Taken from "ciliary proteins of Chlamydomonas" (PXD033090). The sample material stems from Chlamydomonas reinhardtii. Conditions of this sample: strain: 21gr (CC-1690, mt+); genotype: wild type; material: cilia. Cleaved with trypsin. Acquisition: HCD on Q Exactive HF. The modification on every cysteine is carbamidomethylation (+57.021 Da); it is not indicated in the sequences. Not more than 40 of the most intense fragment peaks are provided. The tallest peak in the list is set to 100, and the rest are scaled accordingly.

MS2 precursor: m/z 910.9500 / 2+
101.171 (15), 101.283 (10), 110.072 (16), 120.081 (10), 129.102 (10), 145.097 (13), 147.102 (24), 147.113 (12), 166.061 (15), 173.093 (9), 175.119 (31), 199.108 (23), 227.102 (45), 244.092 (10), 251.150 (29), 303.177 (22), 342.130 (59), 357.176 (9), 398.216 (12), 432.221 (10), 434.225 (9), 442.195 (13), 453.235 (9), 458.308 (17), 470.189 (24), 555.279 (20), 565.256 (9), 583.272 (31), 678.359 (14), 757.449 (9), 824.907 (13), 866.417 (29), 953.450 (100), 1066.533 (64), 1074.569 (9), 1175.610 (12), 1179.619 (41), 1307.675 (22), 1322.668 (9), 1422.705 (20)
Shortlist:
1. TAPEDGALISGMFVEGAR (confidence 0.99)
Mass error: +4.4 ppm; Share of listed intensity explained: 70%; Bond coverage: 11 of 17; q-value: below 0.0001; Observed mass: 1819.885 Da; Order taken from the database: T1-A2, P3-E4, G6-A7, G11-M12, F13-V14, G16-A17
Annotation: 175.119 y1, 303.177 y3, 432.221 y4, 678.359 y6, 866.417 y8, 953.450 y9, 1066.533 y10, 1179.619 y11, 1307.675 y13, 1422.705 y14, 824.907 y16(2+), 173.093 b2, 145.097 a2, 199.108 internal-PE-CO, 227.102 internal-PE, 244.092 internal-DGA, 342.130 internal-PED, 357.176 internal-DGAL, 470.189 internal-PEDGA, 583.272 internal-PEDGAL, 120.081 imm F